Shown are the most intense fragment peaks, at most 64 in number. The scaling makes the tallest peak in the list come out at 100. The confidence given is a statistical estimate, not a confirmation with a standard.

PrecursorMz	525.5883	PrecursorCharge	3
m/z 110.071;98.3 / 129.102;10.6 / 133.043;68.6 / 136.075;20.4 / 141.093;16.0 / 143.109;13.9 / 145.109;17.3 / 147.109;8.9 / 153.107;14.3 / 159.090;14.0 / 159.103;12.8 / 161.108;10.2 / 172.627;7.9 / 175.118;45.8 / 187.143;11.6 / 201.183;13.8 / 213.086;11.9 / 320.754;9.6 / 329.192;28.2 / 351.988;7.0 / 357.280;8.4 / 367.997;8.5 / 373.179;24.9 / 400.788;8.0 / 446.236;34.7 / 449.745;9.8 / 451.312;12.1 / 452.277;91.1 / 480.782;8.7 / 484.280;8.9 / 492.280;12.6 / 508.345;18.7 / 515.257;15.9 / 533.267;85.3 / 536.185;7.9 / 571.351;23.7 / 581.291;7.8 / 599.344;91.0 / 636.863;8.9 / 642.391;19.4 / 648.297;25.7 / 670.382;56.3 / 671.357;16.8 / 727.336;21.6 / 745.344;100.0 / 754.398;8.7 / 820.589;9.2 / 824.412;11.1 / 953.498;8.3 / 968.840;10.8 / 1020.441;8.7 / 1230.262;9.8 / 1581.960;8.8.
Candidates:
#1 [+304.2054]-FFAC[+57.0215]PDSPSSR (0.99)
Modifications: an iTRAQ 8-plex tag on the N-terminus and carbamidomethylation on C4 | Chemical formula: C62[13C]7H103N18[15N]O21S | Monoisotopic mass: 1573.7502 Da | Error: -4.5 ppm | Intensity explained: 58% | Bond coverage: 8 of 10 | Stretches of unproven order: P8-S10
Fragment annotation:
| m/z | ion |
|---|---|
| 175.118 | y1 |
| 446.236 | y4 |
| 533.267 | y5 |
| 648.297 | y6 |
| 745.344 | y7 |
| 373.179 | y7(2+) |
| 452.277 | b1 |
| 599.344 | b2 |
| 670.382 | b3 |
| 515.257 | y5-H2O |
| 727.336 | y7-H2O |
| 571.351 | a2 |
| 642.391 | a3 |
| 213.086 | int. PD |
| 133.043 | imm C(cam) |

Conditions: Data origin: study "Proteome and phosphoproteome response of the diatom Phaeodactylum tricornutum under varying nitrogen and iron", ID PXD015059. The sample was prepared from Phaeodactylum tricornutum. Sample details: material: cells; fraction: fraction 2. Instrument of acquisition: LTQ Orbitrap Velos.